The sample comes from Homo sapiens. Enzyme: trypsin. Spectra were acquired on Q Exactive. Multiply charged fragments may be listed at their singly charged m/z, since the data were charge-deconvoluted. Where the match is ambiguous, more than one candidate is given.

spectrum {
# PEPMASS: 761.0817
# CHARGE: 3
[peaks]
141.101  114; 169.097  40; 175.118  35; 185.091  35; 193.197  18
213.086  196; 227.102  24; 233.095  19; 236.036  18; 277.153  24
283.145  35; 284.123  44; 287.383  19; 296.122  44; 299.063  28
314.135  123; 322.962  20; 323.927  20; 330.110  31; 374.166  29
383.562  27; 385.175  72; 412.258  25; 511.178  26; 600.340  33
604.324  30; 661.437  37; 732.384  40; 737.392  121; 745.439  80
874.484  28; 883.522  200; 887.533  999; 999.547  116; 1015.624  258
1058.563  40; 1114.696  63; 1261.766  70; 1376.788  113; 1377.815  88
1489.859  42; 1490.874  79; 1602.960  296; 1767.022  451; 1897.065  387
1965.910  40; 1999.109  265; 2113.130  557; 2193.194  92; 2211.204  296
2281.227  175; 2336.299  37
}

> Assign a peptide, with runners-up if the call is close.
APDTMYLLDFVKPEFLLLR [near certain, 99%]

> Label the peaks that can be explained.
141.101,a2
169.097,b2
175.118,y1
185.091,internal PD-28
213.086,internal PD
227.102,internal PE
233.095,internal TM
277.153,internal YL
284.123,b3
296.122,internal PDT-18
314.135,internal PDT
385.175,b4
600.340,internal PEFLL
661.437,y5
745.439,y12(2+)
883.522,y14(2+)
887.533,y7
999.547,y16(2+)
1015.624,y8
1114.696,y9
1261.766,y10
1376.788,y11
1489.859,y12
1602.960,y13
1897.065,y15
2113.130,y17
2281.227,precursor

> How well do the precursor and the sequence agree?
Theoretical m/z = 761.0815, thus error = +0.2 ppm.

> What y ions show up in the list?
y1, y5, y7, y8, y9, y10, y11, y12, y13, y14, y15, y16 and y17.

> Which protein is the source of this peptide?
Anaphase-promoting complex subunit 1 (ANAPC1, Q9H1A4), residues 1389 to 1407.

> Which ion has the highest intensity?
You are looking at y7 at m/z 887.533, which corresponds to the last 7 residues (PEFLLLR), charge 1+.